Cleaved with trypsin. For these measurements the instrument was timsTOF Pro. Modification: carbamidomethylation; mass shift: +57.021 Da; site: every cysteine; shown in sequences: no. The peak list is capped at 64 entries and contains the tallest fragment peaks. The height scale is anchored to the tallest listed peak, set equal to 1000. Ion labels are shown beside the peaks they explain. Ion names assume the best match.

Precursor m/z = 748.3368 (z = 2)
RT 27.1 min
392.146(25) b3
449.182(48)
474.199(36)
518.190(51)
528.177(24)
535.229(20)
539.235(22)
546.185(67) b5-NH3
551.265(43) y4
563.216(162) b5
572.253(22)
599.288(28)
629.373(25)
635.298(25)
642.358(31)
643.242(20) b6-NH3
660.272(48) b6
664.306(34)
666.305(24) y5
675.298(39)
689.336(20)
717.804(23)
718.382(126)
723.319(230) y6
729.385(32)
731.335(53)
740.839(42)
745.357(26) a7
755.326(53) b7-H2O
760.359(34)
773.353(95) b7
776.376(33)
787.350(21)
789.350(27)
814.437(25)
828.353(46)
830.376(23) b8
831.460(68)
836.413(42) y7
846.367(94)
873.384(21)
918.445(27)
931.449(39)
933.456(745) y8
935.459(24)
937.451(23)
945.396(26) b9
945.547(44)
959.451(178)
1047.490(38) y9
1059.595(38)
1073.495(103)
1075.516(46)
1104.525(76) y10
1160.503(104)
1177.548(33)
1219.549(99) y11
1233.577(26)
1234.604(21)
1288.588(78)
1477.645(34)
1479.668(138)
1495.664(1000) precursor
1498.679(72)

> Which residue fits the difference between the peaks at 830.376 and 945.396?
The residue mass of asparagine (N) with deamidation is 115.027, which matches the gap of 115.020.

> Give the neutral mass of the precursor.
Computed: 1494.659 Da. Method: (m/z − 1.00728) × 2.

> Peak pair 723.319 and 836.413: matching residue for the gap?
It works out to 113.094, which fits leucine or isoleucine (L/I) (residue mass 113.084).

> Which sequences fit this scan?
1) FEDGNPIGN[+0.9840]CMIK, probability 99%

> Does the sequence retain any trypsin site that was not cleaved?
Zero.

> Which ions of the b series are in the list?
b3, b5, b6, b7, b8 and b9.